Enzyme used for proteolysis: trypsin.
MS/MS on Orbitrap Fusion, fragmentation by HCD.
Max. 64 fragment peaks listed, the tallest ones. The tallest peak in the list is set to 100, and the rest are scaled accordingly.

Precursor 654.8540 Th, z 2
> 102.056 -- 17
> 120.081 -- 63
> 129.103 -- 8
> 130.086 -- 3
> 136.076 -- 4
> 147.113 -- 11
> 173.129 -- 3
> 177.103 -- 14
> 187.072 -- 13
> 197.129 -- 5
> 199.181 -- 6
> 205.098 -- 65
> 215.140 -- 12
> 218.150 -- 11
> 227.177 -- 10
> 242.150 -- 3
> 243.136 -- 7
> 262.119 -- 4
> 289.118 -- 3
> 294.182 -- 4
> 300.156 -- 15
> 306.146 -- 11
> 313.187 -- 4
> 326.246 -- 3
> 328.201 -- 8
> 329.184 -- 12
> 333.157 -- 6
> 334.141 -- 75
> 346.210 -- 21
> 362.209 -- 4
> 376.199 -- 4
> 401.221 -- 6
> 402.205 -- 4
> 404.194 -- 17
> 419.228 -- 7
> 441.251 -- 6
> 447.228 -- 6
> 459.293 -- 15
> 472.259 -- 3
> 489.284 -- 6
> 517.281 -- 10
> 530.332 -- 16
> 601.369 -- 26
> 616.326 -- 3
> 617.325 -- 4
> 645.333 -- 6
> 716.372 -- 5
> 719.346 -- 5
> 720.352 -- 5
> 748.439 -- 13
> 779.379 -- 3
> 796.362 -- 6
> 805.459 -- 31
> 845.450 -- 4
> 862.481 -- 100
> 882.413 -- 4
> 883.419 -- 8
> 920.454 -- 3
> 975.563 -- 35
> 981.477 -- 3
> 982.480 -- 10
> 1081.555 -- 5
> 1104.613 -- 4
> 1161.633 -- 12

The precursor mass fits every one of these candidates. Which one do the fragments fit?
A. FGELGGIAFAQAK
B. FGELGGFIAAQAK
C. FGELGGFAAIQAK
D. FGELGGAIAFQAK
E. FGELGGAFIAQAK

The answer is C.

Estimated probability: 99%
Fragment ions: 102.056 imm E, 120.081 imm F, 129.103 y1-H2O, 130.086 y1-NH3, 147.113 y1, 177.103 a2, 187.072 int(GE), 205.098 b2, 215.140 int(EL-CO), 218.150 y2, 242.150 int(IQ), 243.136 int(EL), 262.119 int(GGF), 300.156 int(GEL), 306.146 a3, 313.187 int(AIQ), 328.201 y3-H2O, 329.184 y3-NH3, 333.157 int(GGFA), 334.141 b3, 346.210 y3, 419.228 a4, 447.228 b4, 459.293 y4, 530.332 y5, 601.369 y6, 748.439 y7, 779.379 b8, 805.459 y8, 845.450 y9-NH3, 862.481 y9, 975.563 y10, 1104.613 y11, 1161.633 y12